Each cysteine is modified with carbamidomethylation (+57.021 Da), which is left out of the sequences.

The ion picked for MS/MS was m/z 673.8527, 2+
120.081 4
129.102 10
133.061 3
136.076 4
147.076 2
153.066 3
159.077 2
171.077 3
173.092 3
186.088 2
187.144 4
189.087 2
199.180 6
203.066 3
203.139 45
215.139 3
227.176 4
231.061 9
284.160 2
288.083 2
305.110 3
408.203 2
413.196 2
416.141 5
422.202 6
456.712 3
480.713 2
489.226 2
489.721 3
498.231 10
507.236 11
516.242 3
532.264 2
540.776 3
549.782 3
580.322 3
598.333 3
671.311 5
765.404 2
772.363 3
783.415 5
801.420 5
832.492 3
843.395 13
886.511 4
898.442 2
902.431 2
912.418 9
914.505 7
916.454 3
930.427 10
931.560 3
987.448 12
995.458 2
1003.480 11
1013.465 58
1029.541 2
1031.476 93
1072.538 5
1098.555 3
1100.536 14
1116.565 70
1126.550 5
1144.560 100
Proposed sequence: DDGQVRTASTIIA
Match confidence: high, 99%
Competing matches: none
Modifications: none; Precursor mass error: +5.3 ppm; From protein: Single-stranded DNA-binding protein, mitochondrial (LOC113508427, A0A7E5X262); Order not fixed by the main ion series: I12-A13
Annotated peaks:
y2	203.139
y8	832.492
y9	931.560
b2	231.061
b3	288.083
b4	416.141
b6	671.311
b7	772.363
b8	843.395
b8++	422.202
b9	930.427
b10	1031.476
b10++	516.242
b11	1144.560
b8-H2O++	413.196
b9-H2O	912.418
b9-H2O++	456.712
b10-H2O	1013.465
b10-H2O++	507.236
b11-H2O	1126.550
a2	203.066
a9	902.431
a10	1003.480
a11	1116.565
internal AS	159.077
internal ST-H2O	171.077
internal TA	173.092
internal GQ	186.088
internal TI-CO	187.144
internal ST	189.087
internal II-CO	199.180
internal TI	215.139
internal II	227.176

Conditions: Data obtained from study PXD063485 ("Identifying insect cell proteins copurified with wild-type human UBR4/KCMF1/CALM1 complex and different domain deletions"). The sample was prepared from Trichoplusia ni. The digesting enzyme was Asp-N. Setup: Orbitrap Exploris 480, HCD.